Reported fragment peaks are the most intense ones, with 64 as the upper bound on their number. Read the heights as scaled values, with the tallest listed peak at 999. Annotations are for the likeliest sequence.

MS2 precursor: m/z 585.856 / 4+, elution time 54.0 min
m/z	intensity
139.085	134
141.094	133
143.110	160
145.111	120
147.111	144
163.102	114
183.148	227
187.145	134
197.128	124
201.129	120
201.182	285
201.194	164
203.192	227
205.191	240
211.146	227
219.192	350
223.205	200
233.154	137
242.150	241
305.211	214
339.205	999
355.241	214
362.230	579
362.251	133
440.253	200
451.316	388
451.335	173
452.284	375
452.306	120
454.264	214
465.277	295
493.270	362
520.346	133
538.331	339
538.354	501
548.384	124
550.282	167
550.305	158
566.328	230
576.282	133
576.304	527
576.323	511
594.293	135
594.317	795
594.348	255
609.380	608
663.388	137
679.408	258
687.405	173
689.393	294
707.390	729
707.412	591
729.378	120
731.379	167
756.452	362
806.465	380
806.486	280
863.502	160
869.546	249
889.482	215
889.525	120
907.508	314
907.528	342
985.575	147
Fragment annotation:
y1 +K(+304.21) 451.316
y2 +S 538.354
y3 +A 609.380
y4 +F 756.452
y5 +L 869.546
b1 +(+304.21)-G 362.230
b2 +M 493.270
b3 +T 594.317
b4 +L 707.412
b5 +V 806.465
b6 +T 907.528
y2-H2O 520.346
b3-H2O 576.304
b4-H2O 689.393
b6-H2O 889.525
a2 465.277
a3 566.328
a4 679.408
int PLQL 452.284
cleaved tag 305.211
Peptide candidates:
1. (+304.21)-GMTLVTPLQLLLFASK(+304.21) [0.99]
Modifications: an iTRAQ 8-plex tag on the N-terminus and an iTRAQ 8-plex tag on K16; Protein: RNA helicase (DHX9, A0ABI7WE28); Location: 1059-1074; Neutral mass: 2339.395 Da; Order taken from the database: P7-L11

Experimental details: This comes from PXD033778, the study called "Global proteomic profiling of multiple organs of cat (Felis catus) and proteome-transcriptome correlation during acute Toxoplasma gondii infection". Sample source (organism): Felis catus. Cats were orally infected with Toxoplasma gondii PRU cysts or given PBS, and six organs were harvested on day 7 post-infection. iTRAQ 8-plex proteomics compared infected and control cats in each organ. Sample details: time: 7 days post-infection. Digestion of the proteins employed trypsin. Acquired on TripleTOF 5600.